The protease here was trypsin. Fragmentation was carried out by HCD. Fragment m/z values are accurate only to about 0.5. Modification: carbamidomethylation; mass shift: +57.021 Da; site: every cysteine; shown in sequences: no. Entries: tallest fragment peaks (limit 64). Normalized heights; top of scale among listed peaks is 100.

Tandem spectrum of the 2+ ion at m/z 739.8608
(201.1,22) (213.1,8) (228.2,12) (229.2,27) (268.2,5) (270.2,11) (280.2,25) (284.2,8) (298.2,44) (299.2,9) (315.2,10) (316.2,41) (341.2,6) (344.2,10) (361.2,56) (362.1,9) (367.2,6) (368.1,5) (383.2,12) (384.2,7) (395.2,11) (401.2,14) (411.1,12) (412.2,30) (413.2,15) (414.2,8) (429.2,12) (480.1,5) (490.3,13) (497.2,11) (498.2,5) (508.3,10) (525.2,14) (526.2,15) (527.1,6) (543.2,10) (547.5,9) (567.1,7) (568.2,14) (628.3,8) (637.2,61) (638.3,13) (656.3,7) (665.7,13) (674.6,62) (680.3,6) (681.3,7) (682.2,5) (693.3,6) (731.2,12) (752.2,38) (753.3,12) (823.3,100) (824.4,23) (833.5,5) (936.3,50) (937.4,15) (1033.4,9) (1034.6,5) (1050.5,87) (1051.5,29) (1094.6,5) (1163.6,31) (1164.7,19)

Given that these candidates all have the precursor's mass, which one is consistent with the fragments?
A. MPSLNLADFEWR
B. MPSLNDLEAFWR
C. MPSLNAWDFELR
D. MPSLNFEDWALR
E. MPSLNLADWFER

It is A, MPSLNLADFEWR.

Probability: 99%
Fragment annotation: 201.1 [a2], 229.2 [b2], 298.2 [b3-H2O], 316.2 [b3], 344.2 [y2-NH3], 361.2 [y2], 362.1 [y2 isotope], 401.2 [a4], 411.1 [b4-H2O], 412.2 [y6++], 429.2 [b4], 490.3 [y3], 525.2 [b5-H2O], 526.2 [b5-NH3], 527.1 [b5-NH3 isotope], 543.2 [b5], 628.3 [a6], 637.2 [y4], 656.3 [b6], 674.6 [y11++], 752.2 [y5], 753.3 [y5 isotope], 823.3 [y6], 936.3 [y7], 937.4 [y7 isotope], 1033.4 [y8-NH3], 1034.6 [y8-NH3 isotope], 1050.5 [y8], 1051.5 [y8 isotope], 1163.6 [y9], 1164.7 [y9 isotope]